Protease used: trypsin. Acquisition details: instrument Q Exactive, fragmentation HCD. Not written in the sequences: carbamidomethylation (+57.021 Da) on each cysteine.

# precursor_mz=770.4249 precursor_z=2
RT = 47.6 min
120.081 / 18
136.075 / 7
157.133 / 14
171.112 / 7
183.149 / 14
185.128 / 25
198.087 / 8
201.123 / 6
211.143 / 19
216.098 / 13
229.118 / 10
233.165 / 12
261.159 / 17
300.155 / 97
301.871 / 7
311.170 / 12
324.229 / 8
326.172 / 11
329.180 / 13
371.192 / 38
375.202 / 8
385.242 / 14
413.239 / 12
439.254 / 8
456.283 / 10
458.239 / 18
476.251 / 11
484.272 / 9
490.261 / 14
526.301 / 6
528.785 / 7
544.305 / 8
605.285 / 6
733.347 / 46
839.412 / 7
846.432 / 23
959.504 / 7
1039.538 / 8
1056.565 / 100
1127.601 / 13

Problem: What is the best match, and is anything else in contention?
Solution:
#1 LADLAPLIGADSNAAK, firm

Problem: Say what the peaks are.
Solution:
1056.565 → y11
300.155 → b3
733.347 → y8
371.192 → internal ADLA
185.128 → b2
846.432 → y9
211.143 → internal PL
183.149 → internal PL-CO
385.242 → a4
490.261 → y5
157.133 → a2
1127.601 → y12
413.239 → b4
229.118 → internal DL
456.283 → a5
484.272 → b5
324.229 → internal PLI
1039.538 → y11-NH3
171.112 → internal IG
528.785 → y11^2
959.504 → y10
201.123 → y2-NH3
605.285 → y6

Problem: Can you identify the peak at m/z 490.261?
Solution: The peak at m/z 490.261 is assigned to y5, which represents the last 5 residues (SNAAK), charge 1+.

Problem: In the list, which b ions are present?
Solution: b2, b3, b4 and b5.

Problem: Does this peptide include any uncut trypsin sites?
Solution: It has none.

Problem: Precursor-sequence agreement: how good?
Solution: The calculated m/z equals 770.4225; accordingly, the error equals +3.1 ppm.